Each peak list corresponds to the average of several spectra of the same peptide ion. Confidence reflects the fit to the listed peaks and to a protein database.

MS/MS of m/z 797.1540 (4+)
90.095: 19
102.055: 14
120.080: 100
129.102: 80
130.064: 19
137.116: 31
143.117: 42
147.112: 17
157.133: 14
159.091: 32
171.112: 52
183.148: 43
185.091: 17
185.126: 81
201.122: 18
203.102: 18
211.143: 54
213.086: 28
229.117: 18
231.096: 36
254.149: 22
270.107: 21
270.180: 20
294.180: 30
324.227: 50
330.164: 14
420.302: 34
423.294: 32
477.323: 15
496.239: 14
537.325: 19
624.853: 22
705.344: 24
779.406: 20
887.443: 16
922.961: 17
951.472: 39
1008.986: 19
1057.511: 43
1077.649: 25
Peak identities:
102.055 → Imm-E
120.080 → Imm-F
129.102 → y1-H2O+
143.117 → a2+
147.112 → y1+
159.091 → Imm-W
171.112 → b2+
270.180 → int GIV
294.180 → y2+
496.239 → y4+
Best candidate: LGIVKPWNSTWFANTK(+42.05)EFADNLDSDFK
Match probability: 0.30
Also possible: LGIVK(+42.05)PWNSTWFANTKEFADNLDSDFK - 0.30; something else - 0.40

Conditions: The sample was sourced from Escherichia coli. Fragmentation = HCD.